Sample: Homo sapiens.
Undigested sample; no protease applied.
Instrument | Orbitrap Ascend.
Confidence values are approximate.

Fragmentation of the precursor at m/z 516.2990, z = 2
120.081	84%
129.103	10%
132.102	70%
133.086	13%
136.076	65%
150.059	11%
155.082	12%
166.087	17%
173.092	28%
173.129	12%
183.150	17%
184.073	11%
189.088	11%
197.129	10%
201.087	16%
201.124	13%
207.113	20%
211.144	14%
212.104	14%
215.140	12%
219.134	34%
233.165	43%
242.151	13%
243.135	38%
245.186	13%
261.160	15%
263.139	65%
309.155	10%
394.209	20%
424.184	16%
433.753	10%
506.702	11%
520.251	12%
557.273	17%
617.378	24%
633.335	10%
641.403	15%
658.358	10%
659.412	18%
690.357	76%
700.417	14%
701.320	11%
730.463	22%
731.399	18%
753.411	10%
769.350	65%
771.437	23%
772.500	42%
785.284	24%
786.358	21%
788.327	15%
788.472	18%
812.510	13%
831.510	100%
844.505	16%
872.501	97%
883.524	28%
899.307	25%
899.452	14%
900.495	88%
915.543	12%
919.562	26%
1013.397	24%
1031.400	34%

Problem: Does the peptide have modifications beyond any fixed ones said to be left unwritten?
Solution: Modifications to report: none.

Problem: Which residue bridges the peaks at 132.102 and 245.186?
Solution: Gap: 113.084 | Match: leucine or isoleucine (L/I) | Residue mass: 113.084

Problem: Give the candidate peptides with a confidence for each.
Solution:
#1 AEYRLGPLL - 0.99

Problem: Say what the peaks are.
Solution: 831.510 [y7], 872.501 [a8], 900.495 [b8], 690.357 [b6], 132.102 [y1], 136.076 [imm Y], 173.092 [a2], 394.209 [b7++], 201.087 [b2], 245.186 [y2], 520.251 [b4], 633.335 [b5]

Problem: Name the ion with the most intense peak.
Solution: What appears at m/z 831.510 is y7, namely the last 7 residues (YRLGPLL), charge 1+.

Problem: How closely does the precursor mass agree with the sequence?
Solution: m/z (calc) = 516.2978; error = +2.2 ppm.